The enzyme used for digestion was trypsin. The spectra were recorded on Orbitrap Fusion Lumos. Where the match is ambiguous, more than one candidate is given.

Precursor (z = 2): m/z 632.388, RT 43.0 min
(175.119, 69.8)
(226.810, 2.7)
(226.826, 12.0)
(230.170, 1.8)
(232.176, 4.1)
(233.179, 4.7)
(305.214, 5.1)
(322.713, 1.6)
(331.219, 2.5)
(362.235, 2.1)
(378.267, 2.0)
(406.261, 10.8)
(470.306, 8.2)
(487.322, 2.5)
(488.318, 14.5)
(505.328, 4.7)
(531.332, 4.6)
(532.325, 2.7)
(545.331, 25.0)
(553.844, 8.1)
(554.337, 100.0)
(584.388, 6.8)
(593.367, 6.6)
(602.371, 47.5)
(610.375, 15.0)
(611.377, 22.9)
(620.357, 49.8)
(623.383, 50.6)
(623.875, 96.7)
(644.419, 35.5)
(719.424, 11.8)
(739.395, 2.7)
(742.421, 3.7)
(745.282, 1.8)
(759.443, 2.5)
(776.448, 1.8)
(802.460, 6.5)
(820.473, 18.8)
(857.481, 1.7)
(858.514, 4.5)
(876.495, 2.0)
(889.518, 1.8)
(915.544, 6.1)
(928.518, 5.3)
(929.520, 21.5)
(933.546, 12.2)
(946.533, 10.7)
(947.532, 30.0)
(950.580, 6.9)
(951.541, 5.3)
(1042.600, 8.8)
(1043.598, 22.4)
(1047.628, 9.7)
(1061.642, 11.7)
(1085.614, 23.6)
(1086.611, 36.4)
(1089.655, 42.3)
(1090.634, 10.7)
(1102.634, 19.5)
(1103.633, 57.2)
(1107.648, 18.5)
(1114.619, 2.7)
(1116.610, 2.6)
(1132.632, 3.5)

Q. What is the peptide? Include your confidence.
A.
  (tmtpro)-TVDVTIRR: 99%

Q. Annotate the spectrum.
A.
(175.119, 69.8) [y_1]
(226.810, 2.7) [unknown]
(226.826, 12.0) [unknown]
(230.170, 1.8) [unknown]
(232.176, 4.1) [unknown]
(233.179, 4.7) [unknown]
(305.214, 5.1) [intact tag]
(322.713, 1.6) [y_5^2]
(331.219, 2.5) [y_2]
(362.235, 2.1) [unknown]
(378.267, 2.0) [a_1]
(406.261, 10.8) [b_1]
(470.306, 8.2) [int. VTIR]
(487.322, 2.5) [b_2-18]
(488.318, 14.5) [unknown]
(505.328, 4.7) [b_2]
(531.332, 4.6) [unknown]
(532.325, 2.7) [unknown]
(545.331, 25.0) [b_7^2]
(553.844, 8.1) [unknown]
(554.337, 100.0) [unknown]
(584.388, 6.8) [unknown]
(593.367, 6.6) [unknown]
(602.371, 47.5) [unknown]
(610.375, 15.0) [unknown]
(611.377, 22.9) [unknown]
(620.357, 49.8) [b_3]
(623.383, 50.6) [p-18^2]
(623.875, 96.7) [p-17^2]
(644.419, 35.5) [y_5]
(719.424, 11.8) [b_4]
(739.395, 2.7) [unknown]
(742.421, 3.7) [y_6-17]
(745.282, 1.8) [unknown]
(759.443, 2.5) [y_6]
(776.448, 1.8) [unknown]
(802.460, 6.5) [b_5-18]
(820.473, 18.8) [b_5]
(857.481, 1.7) [unknown]
(858.514, 4.5) [y_7]
(876.495, 2.0) [unknown]
(889.518, 1.8) [unknown]
(915.544, 6.1) [b_6-18]
(928.518, 5.3) [unknown]
(929.520, 21.5) [unknown]
(933.546, 12.2) [b_6]
(946.533, 10.7) [unknown]
(947.532, 30.0) [unknown]
(950.580, 6.9) [unknown]
(951.541, 5.3) [unknown]
(1042.600, 8.8) [unknown]
(1043.598, 22.4) [unknown]
(1047.628, 9.7) [unknown]
(1061.642, 11.7) [unknown]
(1085.614, 23.6) [unknown]
(1086.611, 36.4) [unknown]
(1089.655, 42.3) [b_7]
(1090.634, 10.7) [unknown]
(1102.634, 19.5) [unknown]
(1103.633, 57.2) [unknown]
(1107.648, 18.5) [unknown]
(1114.619, 2.7) [unknown]
(1116.610, 2.6) [unknown]
(1132.632, 3.5) [unknown]

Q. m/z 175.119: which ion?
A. The annotation at m/z 175.119 is y_1, which stands for the last residue (R), charge 1+.

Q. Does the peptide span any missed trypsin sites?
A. 1 missed: after R7.